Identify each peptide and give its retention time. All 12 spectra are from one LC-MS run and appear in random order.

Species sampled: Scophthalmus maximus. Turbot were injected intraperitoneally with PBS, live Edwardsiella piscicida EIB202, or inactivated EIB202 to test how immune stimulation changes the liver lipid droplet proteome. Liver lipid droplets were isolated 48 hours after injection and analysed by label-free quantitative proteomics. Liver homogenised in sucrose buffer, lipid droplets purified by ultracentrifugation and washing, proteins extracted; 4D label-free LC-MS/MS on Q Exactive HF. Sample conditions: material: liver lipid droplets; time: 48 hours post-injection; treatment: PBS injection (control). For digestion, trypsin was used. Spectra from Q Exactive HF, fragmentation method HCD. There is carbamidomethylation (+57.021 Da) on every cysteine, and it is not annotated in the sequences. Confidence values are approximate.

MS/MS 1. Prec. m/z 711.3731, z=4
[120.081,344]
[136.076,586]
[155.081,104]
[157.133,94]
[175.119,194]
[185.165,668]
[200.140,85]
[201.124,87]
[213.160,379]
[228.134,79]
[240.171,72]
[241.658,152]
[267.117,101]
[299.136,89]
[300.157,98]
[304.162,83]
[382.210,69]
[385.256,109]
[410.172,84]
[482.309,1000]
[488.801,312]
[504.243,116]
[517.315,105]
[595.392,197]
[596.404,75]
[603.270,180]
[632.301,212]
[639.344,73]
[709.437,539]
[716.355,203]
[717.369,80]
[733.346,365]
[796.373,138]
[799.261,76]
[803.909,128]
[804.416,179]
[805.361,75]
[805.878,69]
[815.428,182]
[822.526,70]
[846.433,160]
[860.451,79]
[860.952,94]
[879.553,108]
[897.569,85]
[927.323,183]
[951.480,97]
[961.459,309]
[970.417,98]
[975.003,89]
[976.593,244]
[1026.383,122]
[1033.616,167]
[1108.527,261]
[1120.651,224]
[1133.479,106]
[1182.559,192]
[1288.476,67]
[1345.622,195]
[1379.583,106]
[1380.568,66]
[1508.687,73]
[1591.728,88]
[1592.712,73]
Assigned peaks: 175.119 -> y1, 385.256 -> y3, 482.309 -> y4, 241.658 -> y4(2+), 595.392 -> y5, 709.437 -> y6, 822.526 -> y7, 879.553 -> y8, 976.593 -> y9, 488.801 -> y9(2+), 1033.616 -> y10, 517.315 -> y10(2+), 1120.651 -> y11, 213.160 -> b2, 1182.559 -> b11, 1345.622 -> b12, 1508.687 -> b13, 1591.728 -> b14-18, 796.373 -> b14-18(2+), 185.165 -> a2, 155.081 -> internal GP, 200.140 -> internal IN-28, 201.124 -> internal VT, 228.134 -> internal IN, 299.136 -> internal SGPG, 382.210 -> internal PGIN, 136.076 -> imm. Y
Interpretation: IVSDSEVTHDVYYTISGPGINLPPIR
Estimated probability: 0.99
Alternatives: none close
RT: 66.1 min

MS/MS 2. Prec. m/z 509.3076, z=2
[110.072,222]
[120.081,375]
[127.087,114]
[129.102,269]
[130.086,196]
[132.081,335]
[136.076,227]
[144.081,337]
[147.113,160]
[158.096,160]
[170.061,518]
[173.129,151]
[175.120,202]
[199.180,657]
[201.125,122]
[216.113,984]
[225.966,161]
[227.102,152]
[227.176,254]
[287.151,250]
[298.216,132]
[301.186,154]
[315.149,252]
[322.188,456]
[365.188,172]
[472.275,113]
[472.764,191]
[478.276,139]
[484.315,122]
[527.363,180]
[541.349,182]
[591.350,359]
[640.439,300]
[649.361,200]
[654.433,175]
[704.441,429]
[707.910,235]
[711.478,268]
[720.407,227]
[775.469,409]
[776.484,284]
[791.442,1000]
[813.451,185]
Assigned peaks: 175.120 -> y1, 322.188 -> y2, 649.361 -> y5, 720.407 -> y6, 791.442 -> y7, 227.176 -> b2, 298.216 -> b3, 199.180 -> a2, 120.081 -> imm. F
Interpretation: LIAAVLDFR
Estimated probability: 0.98
Alternatives: none close
RT: 57.8 min

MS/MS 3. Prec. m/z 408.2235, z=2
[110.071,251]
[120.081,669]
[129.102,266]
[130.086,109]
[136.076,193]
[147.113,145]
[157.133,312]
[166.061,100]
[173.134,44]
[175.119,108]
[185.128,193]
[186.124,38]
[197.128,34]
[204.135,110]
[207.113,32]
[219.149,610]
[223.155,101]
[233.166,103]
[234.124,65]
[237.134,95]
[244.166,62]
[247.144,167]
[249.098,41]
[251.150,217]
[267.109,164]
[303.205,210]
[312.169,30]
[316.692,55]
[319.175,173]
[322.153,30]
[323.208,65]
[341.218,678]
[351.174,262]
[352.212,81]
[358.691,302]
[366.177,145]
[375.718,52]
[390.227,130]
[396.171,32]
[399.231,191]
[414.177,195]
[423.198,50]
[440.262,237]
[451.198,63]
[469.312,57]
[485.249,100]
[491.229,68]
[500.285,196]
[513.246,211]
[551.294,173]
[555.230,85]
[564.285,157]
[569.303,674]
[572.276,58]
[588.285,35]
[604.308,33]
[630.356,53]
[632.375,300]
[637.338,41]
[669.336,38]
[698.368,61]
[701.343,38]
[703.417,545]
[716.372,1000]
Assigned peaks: 147.113 -> y1, 204.135 -> y2, 303.205 -> y3, 440.262 -> y4, 569.303 -> y5, 716.372 -> y6, 358.691 -> y6(2+), 247.144 -> b2, 513.246 -> b4, 669.336 -> b6, 129.102 -> y1-18, 130.086 -> y1-17, 186.124 -> y2-18, 551.294 -> y5-18, 698.368 -> y6-18, 219.149 -> a2, 485.249 -> a4, 237.134 -> internal HV, 249.098 -> internal EH-18, 267.109 -> internal EH, 366.177 -> internal EHV, 414.177 -> internal FEH, 423.198 -> internal EHVG, 110.071 -> imm. H, 120.081 -> imm. F
Interpretation: VFEHVGK
Estimated probability: 0.99
Alternatives: none close
RT: 6.0 min

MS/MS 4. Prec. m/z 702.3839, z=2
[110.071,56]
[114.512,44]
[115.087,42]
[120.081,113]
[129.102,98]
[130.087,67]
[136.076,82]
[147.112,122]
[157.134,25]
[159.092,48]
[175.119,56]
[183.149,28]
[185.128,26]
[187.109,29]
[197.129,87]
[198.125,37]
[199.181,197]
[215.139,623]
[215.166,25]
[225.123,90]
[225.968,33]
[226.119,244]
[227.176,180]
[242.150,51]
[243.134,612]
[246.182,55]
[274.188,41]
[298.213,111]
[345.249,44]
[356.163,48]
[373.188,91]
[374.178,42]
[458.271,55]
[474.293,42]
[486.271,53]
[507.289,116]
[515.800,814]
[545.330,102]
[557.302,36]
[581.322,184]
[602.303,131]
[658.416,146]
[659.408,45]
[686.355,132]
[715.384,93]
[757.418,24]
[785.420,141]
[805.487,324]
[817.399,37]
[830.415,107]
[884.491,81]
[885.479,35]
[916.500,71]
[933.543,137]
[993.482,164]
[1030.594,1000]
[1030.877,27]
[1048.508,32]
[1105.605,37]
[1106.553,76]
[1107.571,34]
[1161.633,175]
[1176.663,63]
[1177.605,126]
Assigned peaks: 147.112 -> y1, 246.182 -> y2, 345.249 -> y3, 474.293 -> y4, 545.330 -> y5, 658.416 -> y6, 805.487 -> y7, 933.543 -> y8, 1030.594 -> y9, 515.800 -> y9(2+), 1161.633 -> y10, 581.322 -> y10(2+), 243.134 -> b2, 374.178 -> b3, 129.102 -> y1-18, 130.087 -> y1-17, 458.271 -> y8-18(2+), 507.289 -> y9-17(2+), 225.123 -> b2-18, 356.163 -> b3-18, 215.139 -> a2, 157.134 -> internal LA-28, 185.128 -> internal LA, 198.125 -> internal PQ-28, 226.119 -> internal PQ, 373.188 -> internal PQF, 486.271 -> internal PQFL, 686.355 -> internal PQFLAE, 120.081 -> imm. F
Interpretation: EIMPQFLAEVVK
Estimated probability: 0.99
Alternatives: none close
RT: 71.6 min

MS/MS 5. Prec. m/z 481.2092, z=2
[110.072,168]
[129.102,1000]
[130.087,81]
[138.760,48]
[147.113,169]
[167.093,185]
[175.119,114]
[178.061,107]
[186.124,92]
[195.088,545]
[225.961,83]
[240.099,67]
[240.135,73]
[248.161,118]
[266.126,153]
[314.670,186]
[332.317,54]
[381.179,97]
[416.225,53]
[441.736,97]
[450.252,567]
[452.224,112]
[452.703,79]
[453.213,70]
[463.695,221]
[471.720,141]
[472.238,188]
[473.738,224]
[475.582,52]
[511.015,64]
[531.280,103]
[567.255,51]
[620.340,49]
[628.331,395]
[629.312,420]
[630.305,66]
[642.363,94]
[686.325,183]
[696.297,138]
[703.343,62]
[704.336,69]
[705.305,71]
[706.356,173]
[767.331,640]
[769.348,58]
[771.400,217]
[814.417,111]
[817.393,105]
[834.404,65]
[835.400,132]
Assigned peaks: 175.119 -> y1, 452.224 -> y3, 567.255 -> y4, 696.297 -> y5, 767.331 -> y6, 452.703 -> y7(2+), 195.088 -> b2, 266.126 -> b3, 167.093 -> a2, 110.072 -> imm. H
Interpretation: GHAEDYNR
Estimated probability: 0.99
Alternatives: none close
RT: 0.1 min

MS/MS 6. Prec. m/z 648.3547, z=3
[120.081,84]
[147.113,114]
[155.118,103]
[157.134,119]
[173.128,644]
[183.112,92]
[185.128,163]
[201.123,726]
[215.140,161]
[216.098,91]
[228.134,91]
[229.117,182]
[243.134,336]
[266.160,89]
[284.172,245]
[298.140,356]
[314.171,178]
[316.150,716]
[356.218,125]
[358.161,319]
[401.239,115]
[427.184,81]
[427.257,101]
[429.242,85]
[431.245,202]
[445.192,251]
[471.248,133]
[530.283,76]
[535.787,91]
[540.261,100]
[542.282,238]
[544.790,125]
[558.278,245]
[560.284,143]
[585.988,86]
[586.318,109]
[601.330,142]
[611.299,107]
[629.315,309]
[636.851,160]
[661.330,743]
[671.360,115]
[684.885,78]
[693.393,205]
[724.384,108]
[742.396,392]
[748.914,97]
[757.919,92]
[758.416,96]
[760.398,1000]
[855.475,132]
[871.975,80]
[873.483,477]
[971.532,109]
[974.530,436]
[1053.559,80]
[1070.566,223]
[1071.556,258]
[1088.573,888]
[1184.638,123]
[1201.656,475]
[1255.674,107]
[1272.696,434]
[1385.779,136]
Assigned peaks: 147.113 -> y1, 284.172 -> y2, 431.245 -> y3, 560.284 -> y4, 661.330 -> y5, 760.398 -> y6, 873.483 -> y7, 974.530 -> y8, 1088.573 -> y9, 544.790 -> y9(2+), 1201.656 -> y10, 601.330 -> y10(2+), 1272.696 -> y11, 636.851 -> y11(2+), 1385.779 -> y12, 693.393 -> y12(2+), 757.919 -> y13(2+), 871.975 -> y15(2+), 201.123 -> b2, 316.150 -> b3, 558.278 -> b5, 671.360 -> b6, 742.396 -> b7, 855.475 -> b8, 1070.566 -> b10, 266.160 -> y2-18, 1071.556 -> y9-17, 535.787 -> y9-18(2+), 1184.638 -> y10-17, 1255.674 -> y11-17, 684.885 -> y12-17(2+), 748.914 -> y13-18(2+), 183.112 -> b2-18, 298.140 -> b3-18, 540.261 -> b5-18, 724.384 -> b7-18, 173.128 -> a2, 530.283 -> a5, 157.134 -> internal LA-28, 185.128 -> internal LA, 215.140 -> internal TL, 216.098 -> internal NT, 228.134 -> internal IN, 229.117 -> internal DL, 243.134 -> internal LE, 314.171 -> internal ELA, 356.218 -> internal LEL, 358.161 -> internal DLE, 427.257 -> internal LELA, 445.192 -> internal SDLE, 471.248 -> internal DLEL, 120.081 -> imm. F, 758.416 -> y13(2+)+i
Interpretation: LSDLELAINTLVTEFHK
Estimated probability: 0.99
Alternatives: none close
RT: 82.1 min

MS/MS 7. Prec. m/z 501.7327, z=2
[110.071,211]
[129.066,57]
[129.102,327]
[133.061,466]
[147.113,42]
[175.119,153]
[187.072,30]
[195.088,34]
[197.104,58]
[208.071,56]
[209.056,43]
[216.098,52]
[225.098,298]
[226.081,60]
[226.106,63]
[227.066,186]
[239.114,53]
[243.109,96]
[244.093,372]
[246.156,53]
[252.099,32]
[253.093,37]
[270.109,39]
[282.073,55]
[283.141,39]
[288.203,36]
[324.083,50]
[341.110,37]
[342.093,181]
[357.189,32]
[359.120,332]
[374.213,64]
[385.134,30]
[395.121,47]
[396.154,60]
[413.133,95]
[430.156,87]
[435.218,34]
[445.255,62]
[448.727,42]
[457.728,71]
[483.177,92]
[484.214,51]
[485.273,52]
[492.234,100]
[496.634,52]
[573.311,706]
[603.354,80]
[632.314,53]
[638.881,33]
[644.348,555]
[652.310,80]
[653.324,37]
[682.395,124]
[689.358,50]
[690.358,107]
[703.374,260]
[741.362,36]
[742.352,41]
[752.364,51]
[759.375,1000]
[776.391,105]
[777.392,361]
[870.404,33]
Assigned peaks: 175.119 -> y1, 246.156 -> y2, 374.213 -> y3, 445.255 -> y4, 573.311 -> y6, 644.348 -> y7, 759.375 -> y8, 244.093 -> b2, 359.120 -> b3, 430.156 -> b4, 357.189 -> y3-17, 741.362 -> y8-18, 742.352 -> y8-17, 870.404 -> y9-17, 435.218 -> y9-18(2+), 226.081 -> b2-18, 227.066 -> b2-17, 341.110 -> b3-18, 342.093 -> b3-17, 413.133 -> b4-17, 216.098 -> a2, 129.066 -> internal AG, 187.072 -> internal DA
Interpretation: DQDAAGAQAR
Estimated probability: 0.99
Alternatives: none close
RT: 3.5 min

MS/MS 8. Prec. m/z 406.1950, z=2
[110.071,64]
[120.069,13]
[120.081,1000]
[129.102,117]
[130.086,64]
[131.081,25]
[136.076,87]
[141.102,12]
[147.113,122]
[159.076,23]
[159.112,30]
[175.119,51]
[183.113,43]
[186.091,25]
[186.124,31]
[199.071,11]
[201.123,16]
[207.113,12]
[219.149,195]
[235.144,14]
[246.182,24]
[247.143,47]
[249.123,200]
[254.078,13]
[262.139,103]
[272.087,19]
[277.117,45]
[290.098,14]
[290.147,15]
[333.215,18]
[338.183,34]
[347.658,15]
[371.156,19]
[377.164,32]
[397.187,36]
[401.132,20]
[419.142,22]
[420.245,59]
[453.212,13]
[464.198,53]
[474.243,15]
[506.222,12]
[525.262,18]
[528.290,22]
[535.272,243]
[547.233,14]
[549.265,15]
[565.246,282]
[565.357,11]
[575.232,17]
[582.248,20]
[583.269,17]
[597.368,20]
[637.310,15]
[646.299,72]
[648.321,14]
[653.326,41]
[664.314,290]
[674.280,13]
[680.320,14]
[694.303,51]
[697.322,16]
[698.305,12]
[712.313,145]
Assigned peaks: 147.113 -> y1, 246.182 -> y2, 333.215 -> y3, 420.245 -> y4, 535.272 -> y5, 664.314 -> y6, 277.117 -> b2, 129.102 -> y1-18, 130.086 -> y1-17, 646.299 -> y6-18, 249.123 -> a2, 397.187 -> precursor-18(2+), 272.087 -> internal DSS-18, 290.098 -> internal DSS, 419.142 -> internal EDSS, 120.081 -> imm. F
Interpretation: FEDSSVK
Estimated probability: 0.99
Alternatives: none close
RT: 6.0 min

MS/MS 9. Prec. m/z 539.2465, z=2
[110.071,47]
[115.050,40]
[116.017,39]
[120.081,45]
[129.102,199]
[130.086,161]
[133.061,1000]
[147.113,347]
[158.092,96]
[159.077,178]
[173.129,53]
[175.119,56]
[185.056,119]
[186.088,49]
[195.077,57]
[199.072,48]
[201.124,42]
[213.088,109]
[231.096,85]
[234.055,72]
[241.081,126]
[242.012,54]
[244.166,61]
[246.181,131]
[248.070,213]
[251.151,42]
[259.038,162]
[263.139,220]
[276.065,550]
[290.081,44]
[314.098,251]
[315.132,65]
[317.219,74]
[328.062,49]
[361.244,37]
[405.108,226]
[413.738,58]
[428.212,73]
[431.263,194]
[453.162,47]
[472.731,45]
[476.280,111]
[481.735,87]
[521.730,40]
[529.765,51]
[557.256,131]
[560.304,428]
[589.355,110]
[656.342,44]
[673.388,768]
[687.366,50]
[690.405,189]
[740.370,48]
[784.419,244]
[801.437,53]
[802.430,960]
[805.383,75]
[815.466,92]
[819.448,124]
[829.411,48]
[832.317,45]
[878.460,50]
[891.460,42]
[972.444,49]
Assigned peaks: 147.113 -> y1, 246.181 -> y2, 317.219 -> y3, 431.263 -> y4, 560.304 -> y5, 673.388 -> y6, 802.430 -> y7, 481.735 -> y8(2+), 276.065 -> b2, 405.108 -> b3, 832.317 -> b7, 129.102 -> y1-18, 130.086 -> y1-17, 784.419 -> y7-18, 472.731 -> y8-18(2+), 248.070 -> a2, 158.092 -> internal NA-28, 186.088 -> internal NA, 290.081 -> internal CE, 315.132 -> internal ENA, 428.212 -> internal LENA
Interpretation: DCELENAVK
Estimated probability: 0.99
Alternatives: none close
RT: 14.8 min

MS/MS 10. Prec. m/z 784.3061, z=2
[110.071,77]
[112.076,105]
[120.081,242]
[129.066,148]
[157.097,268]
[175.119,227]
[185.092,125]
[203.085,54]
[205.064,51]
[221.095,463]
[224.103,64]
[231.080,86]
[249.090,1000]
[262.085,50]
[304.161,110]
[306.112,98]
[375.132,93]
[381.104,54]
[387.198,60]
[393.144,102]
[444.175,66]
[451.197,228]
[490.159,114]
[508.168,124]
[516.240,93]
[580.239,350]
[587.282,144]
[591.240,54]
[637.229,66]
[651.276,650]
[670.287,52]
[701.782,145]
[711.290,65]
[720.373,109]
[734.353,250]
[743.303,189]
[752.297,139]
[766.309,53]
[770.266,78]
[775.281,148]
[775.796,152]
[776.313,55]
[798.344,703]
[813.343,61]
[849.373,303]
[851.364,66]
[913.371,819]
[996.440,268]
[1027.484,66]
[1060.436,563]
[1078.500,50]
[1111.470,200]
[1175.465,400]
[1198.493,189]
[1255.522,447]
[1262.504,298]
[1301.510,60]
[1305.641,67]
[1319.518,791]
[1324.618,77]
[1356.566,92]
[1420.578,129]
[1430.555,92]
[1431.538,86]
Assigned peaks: 175.119 -> y1, 304.161 -> y2, 451.197 -> y3, 580.239 -> y4, 651.276 -> y5, 798.344 -> y6, 913.371 -> y7, 1060.436 -> y8, 1175.465 -> y9, 1262.504 -> y10, 1319.518 -> y11, 1420.578 -> y12, 249.090 -> b2, 306.112 -> b3, 393.144 -> b4, 508.168 -> b5, 770.266 -> b7, 387.198 -> y3-64, 516.240 -> y4-64, 587.282 -> y5-64, 849.373 -> y7-64, 996.440 -> y8-64, 1111.470 -> y9-64, 1198.493 -> y10-64, 1255.522 -> y11-64, 1301.510 -> y11-18, 1356.566 -> y12-64, 701.782 -> y12-18(2+), 185.092 -> b2-64, 231.080 -> b2-18, 375.132 -> b4-18, 444.175 -> b5-64, 490.159 -> b5-18, 591.240 -> b6-64, 637.229 -> b6-18, 221.095 -> a2, 775.796 -> precursor-17(2+), 120.081 -> imm. F
Interpretation: M(ox)TGSDFDFAEM(ox)ER
Estimated probability: 0.99
Alternatives: none close
RT: 26.8 min

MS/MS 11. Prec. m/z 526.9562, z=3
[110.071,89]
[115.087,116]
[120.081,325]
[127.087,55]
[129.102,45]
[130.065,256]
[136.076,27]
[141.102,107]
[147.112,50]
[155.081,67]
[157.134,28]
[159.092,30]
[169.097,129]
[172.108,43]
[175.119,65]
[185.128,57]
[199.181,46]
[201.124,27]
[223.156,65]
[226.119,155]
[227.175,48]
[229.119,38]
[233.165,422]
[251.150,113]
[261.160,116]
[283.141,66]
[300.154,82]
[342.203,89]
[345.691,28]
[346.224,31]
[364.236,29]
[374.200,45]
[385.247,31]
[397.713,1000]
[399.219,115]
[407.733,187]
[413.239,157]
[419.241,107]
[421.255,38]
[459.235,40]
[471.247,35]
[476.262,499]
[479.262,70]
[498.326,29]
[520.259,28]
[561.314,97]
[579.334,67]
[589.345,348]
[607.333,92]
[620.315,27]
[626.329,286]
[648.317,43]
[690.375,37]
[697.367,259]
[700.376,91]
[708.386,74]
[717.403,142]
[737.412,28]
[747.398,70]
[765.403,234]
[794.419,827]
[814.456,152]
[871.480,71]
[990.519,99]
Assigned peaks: 175.119 -> y1, 419.241 -> y3, 476.262 -> y4, 589.345 -> y5, 717.403 -> y6, 814.456 -> y7, 407.733 -> y7(2+), 871.480 -> y8, 251.150 -> b2, 364.236 -> b3, 421.255 -> b4, 607.333 -> b5, 708.386 -> b6, 765.403 -> b7, 990.519 -> b9, 459.235 -> y4-17, 700.376 -> y6-17, 399.219 -> y7-17(2+), 346.224 -> b3-18, 690.375 -> b6-18, 345.691 -> b6-18(2+), 747.398 -> b7-18, 374.200 -> b7-18(2+), 223.156 -> a2, 737.412 -> a7, 283.141 -> internal GPQ, 110.071 -> imm. H, 120.081 -> imm. F, 159.092 -> imm. W
Interpretation: HLLGWTGPQIGPFR
Estimated probability: 0.99
Alternatives: none close
Probably co-isolated: LFPAFGFGAK, 2+, precursor 527.79. Ions: 147.112 -> y1, 261.160 -> b2, 479.262 -> y5, 626.329 -> y6, 697.367 -> y7, 794.419 -> y8
RT: 58.4 min

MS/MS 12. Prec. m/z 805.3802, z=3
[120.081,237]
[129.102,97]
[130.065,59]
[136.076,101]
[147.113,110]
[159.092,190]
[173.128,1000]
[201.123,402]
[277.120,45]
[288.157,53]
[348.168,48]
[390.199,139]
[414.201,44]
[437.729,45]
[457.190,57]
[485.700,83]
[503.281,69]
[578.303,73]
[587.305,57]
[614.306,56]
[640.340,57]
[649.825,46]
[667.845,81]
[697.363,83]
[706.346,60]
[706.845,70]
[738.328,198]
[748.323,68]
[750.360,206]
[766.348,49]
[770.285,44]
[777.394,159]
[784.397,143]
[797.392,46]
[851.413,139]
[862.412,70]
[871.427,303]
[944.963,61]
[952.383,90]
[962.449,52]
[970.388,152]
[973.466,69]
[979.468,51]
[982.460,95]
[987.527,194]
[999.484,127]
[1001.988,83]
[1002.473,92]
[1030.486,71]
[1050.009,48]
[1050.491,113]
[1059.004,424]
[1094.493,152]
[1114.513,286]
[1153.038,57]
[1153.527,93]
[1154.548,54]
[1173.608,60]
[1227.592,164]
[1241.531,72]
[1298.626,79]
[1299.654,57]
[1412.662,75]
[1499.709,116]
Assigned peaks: 147.113 -> y1, 578.303 -> y5, 738.328 -> y6, 851.413 -> y7, 979.468 -> y8, 1094.493 -> y9, 1241.531 -> y10, 706.346 -> b6, 777.394 -> b7, 437.729 -> b8(2+), 987.527 -> b9, 1173.608 -> b10, 587.305 -> b10(2+), 129.102 -> y1-18, 962.449 -> y8-17, 159.092 -> imm. W
Interpretation: TPLQHEAPLWM(ox)DQLCTGCIK
Estimated probability: 0.99
Alternatives: none close
RT: 44.3 min